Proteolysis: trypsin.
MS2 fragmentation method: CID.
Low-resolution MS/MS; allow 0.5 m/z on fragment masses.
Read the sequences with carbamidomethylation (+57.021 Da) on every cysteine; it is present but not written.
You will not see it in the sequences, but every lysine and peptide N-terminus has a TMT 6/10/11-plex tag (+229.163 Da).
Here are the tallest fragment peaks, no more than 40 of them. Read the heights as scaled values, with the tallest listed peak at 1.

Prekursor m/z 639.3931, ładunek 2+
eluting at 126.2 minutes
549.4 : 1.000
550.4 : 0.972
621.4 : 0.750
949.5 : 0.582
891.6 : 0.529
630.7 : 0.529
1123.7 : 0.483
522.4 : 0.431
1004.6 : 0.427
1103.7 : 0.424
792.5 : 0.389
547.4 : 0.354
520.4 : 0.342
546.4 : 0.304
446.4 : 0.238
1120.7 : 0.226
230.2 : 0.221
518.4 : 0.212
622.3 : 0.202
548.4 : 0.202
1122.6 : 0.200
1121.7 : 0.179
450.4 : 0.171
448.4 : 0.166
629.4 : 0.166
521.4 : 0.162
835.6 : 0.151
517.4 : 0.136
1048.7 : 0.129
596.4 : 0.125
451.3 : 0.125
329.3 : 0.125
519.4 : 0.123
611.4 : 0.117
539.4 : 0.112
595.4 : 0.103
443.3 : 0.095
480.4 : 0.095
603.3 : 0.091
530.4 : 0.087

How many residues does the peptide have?
A total of 9 residues.

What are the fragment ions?
329.3 [b1], 443.3 [b2], 530.4 [b3], 611.4 [b4-H2O], 629.4 [b4], 630.7 [precursor-H2O++], 792.5 [b5], 835.6 [y7], 891.6 [b6], 949.5 [y8], 1004.6 [b7], 1103.7 [b8]

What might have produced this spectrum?
  VNSVYVLVR: 99%

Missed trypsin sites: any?
None present.